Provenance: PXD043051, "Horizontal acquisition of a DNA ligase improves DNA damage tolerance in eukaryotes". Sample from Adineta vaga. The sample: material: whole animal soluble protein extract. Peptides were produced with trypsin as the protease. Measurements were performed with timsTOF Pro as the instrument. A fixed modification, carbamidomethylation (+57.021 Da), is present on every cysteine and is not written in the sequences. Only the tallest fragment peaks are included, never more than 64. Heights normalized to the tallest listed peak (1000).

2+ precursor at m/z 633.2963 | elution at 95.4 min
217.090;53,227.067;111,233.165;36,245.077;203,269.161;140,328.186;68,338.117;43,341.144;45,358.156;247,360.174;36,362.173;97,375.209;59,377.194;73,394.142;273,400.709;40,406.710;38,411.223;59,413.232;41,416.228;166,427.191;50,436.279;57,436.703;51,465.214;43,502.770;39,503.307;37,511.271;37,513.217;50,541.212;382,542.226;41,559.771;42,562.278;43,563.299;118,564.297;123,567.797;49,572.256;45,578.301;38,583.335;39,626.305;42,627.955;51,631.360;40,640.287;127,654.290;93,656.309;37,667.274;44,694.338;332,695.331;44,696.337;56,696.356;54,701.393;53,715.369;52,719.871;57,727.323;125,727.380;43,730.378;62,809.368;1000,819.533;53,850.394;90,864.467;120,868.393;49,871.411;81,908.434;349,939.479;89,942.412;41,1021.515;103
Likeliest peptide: EDLVDMFFIH
Certainty: 0.99
Not ruled out: none close
Mods: none
Calculated mass: 1264.5798 Da
Bonds covered: 7 of 9
Precursor neutral mass: 1264.578 Da
Cleavage: one end was not made by the enzyme
Fragment annotation: y6 809.368; int(DMFF) 541.212; y7 908.434; y5 694.338; int(DMF) 394.142; b3 358.156; b2 245.077; y3 416.228; y2 269.161; y4 563.299; b2-H2O 227.067; y8 1021.515; int(DLV) 328.186; b5 572.256; y9-H2O^2 559.771